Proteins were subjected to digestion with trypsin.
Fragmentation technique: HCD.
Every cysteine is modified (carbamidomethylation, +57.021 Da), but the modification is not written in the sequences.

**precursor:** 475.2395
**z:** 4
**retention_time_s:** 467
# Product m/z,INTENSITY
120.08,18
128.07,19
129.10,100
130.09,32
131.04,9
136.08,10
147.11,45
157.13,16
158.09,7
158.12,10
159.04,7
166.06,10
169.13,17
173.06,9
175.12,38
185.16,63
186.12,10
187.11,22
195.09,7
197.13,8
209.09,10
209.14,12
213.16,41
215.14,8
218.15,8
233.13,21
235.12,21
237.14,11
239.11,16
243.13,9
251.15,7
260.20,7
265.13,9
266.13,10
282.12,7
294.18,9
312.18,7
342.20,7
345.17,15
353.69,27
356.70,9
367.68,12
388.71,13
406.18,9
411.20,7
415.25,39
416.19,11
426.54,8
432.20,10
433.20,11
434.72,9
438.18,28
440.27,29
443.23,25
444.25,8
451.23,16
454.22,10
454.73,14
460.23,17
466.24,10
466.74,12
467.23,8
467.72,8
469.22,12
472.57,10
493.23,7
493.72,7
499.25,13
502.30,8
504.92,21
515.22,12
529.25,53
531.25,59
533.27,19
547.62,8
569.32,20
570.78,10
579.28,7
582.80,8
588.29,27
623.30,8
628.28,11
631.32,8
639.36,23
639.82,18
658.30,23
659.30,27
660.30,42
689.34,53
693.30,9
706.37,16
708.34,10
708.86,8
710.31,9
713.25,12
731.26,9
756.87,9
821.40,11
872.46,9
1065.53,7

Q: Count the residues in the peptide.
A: 15 residues in total.

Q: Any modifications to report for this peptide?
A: Yes, it bears carbamylation on the N-terminus.

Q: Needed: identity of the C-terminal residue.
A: Lysine, symbol K.

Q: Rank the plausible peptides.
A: [Carbamyl]-DVKPHNVMIDHEHRK, very high, 99%

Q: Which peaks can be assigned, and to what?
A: 147.11 y1 | 440.27 y3 | 569.32 y4 | 706.37 y5 | 353.69 y5^2+ | 821.40 y6 | 411.20 y6^2+ | 1065.53 y8 | 533.27 y8^2+ | 582.80 y9^2+ | 639.82 y10^2+ | 472.57 y11^3+ | 756.87 y12^2+ | 504.92 y12^3+ | 547.62 y13^3+ | 159.04 b1 | 367.68 b6^2+ | 129.10 y1-18 | 130.09 y1-17 | 689.34 y5-17 | 631.32 y10-17^2+ | 233.13 b4-18^2+ | 588.29 b10-17^2+ | 131.04 a1

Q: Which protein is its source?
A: Casein kinase II subunit alpha (CSNK2A1, P68400), residues 156 to 170 (not unique: other genes encoding it, 1).

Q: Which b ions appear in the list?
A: b1 and b6.

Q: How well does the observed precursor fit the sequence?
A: The theoretical value, m/z 475.2417, yields a relative error of -4.6 ppm.

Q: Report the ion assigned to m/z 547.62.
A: m/z 547.62 corresponds to y13^3+, i.e. the last 13 residues (KPHNVMIDHEHRK), charge 3+.